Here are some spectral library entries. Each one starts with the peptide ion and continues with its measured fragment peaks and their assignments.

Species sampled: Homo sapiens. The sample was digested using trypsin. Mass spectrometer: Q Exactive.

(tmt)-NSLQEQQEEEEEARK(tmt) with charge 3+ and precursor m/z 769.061
- 112.087 (7) (imm(R-17))
- 136.076 (29)
- 158.092 (9)
- 175.119 (18)
- 176.159 (10)
- 188.159 (16)
- 210.025 (8)
- 213.086 (8)
- 230.170 (100) (tag ion)
- 231.097 (7) (int EE-28)
- 240.097 (12) (int QE-18)
- 241.081 (12) (int EE-18)
- 248.180 (9)
- 258.108 (9) (int QE)
- 259.092 (8) (int EE)
- 302.210 (8) (y(3)^2)
- 316.218 (8) (a(1))
- 335.148 (27)
- 344.212 (21) (b(1))
- 345.197 (6)
- 366.732 (6) (y(4)^2)
- 370.125 (6)
- 376.275 (36) (y(1))
- 403.250 (10) (a(2))
- 431.245 (33) (b(2))
- 472.294 (6)
- 505.318 (7)
- 516.333 (9) (a(3))
- 544.327 (32) (b(3))
- 586.389 (11) (y(3)-17)
- 603.414 (8) (y(3))
- 631.375 (6)
- 672.387 (27) (b(4))
- 773.434 (8) (a(5))
- 801.429 (17) (b(5))
- 844.476 (6) (y(5)-17)
- 929.487 (12) (b(6))
- 974.457 (10)
- 1074.524 (9)
- 1487.716 (8) (y(10)-17)
Estimated confidence: near certain, 99%

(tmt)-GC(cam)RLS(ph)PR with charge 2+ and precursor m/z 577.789
- 110.071 (10)
- 112.087 (21) (imm(R-17))
- 115.086 (14)
- 175.119 (46) (y(1))
- 176.159 (9)
- 188.159 (13)
- 212.139 (25)
- 230.170 (41) (tag ion)
- 248.180 (70)
- 255.145 (10) (y(2)-17)
- 272.171 (47) (y(2))
- 302.165 (14)
- 341.192 (10) (y(3)-98)
- 369.224 (17)
- 393.217 (12) (b(5)-98^2)
- 419.232 (15) (a(2))
- 450.749 (17)
- 464.248 (9)
- 498.783 (19)
- 507.788 (100)
- 520.286 (52)
- 528.799 (53) (prec-98^2)
- 529.293 (19)
- 537.803 (18)
- 561.300 (21)
- 586.296 (22) (b(3)-17)
- 603.322 (15) (b(3))
- 671.383 (10)
- 699.379 (14) (b(4)-17)
- 768.400 (18)
- 785.426 (24) (b(5)-98)
- 786.411 (24)
- 839.427 (12)
- 856.444 (24)
- 857.443 (30)
- 881.439 (10)
- 882.432 (14)
- 899.453 (10)
- 900.484 (11)
- 917.518 (13)
Estimated confidence: near certain, 99%

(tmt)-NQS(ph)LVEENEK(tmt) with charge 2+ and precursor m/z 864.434
- 175.119 (6)
- 175.156 (8)
- 176.159 (16)
- 188.159 (13)
- 230.170 (100) (tag ion)
- 247.196 (5)
- 299.191 (5)
- 316.218 (10) (a(1))
- 344.213 (34) (b(1))
- 357.176 (5)
- 361.240 (7)
- 376.275 (30) (y(1))
- 444.276 (14) (a(2))
- 468.208 (5)
- 472.271 (16) (b(2))
- 473.328 (16)
- 505.318 (9) (y(2))
- 532.292 (5)
- 541.292 (27) (b(3)-98)
- 559.303 (11)
- 619.361 (16) (y(3))
- 626.382 (11)
- 654.376 (14) (b(4)-98)
- 672.387 (10)
- 679.360 (5)
- 725.450 (7)
- 748.401 (11) (y(4))
- 753.444 (10) (b(5)-98)
- 771.455 (7)
- 806.932 (5)
- 815.444 (20) (prec-98^2)
- 824.449 (17)
- 877.446 (13) (y(5))
- 882.487 (7) (b(6)-98)
- 900.497 (11)
- 976.515 (11) (y(6))
- 1089.595 (6) (y(7))
- 1158.621 (5) (y(8)-98)
- 1472.751 (13)
- 1490.768 (6)
Estimated confidence: near certain, 99%

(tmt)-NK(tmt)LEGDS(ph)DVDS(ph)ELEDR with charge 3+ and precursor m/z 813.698
- 110.071 (34)
- 112.086 (15) (imm(R-17))
- 116.070 (12)
- 158.092 (25) (y(1)-17)
- 171.112 (13)
- 175.119 (100) (y(1))
- 176.159 (17)
- 181.096 (12)
- 188.159 (12)
- 230.170 (85) (tag ion)
- 241.081 (21)
- 273.119 (12) (y(2)-17)
- 290.145 (38) (y(2))
- 314.098 (14)
- 344.212 (18) (b(1))
- 351.238 (19) (b(2)^2)
- 369.134 (17)
- 370.228 (21)
- 376.275 (36)
- 393.783 (21)
- 419.188 (12) (y(3))
- 472.302 (18) (b(4)^2)
- 532.272 (22) (y(4))
- 539.339 (11)
- 558.326 (21) (b(6)^2)
- 616.339 (11)
- 626.371 (13)
- 650.350 (28) (b(8)-98^2)
- 650.851 (28) (b(8)-98^2+i)
- 657.427 (14)
- 659.357 (14)
- 730.334 (28) (y(6)-98)
- 732.856 (12)
- 741.862 (13)
- 754.716 (13)
- 791.908 (11)
- 944.427 (30) (y(8)-98)
- 958.520 (14)
- 1043.498 (23)
- 1052.506 (13)
Estimated confidence: near certain, 99%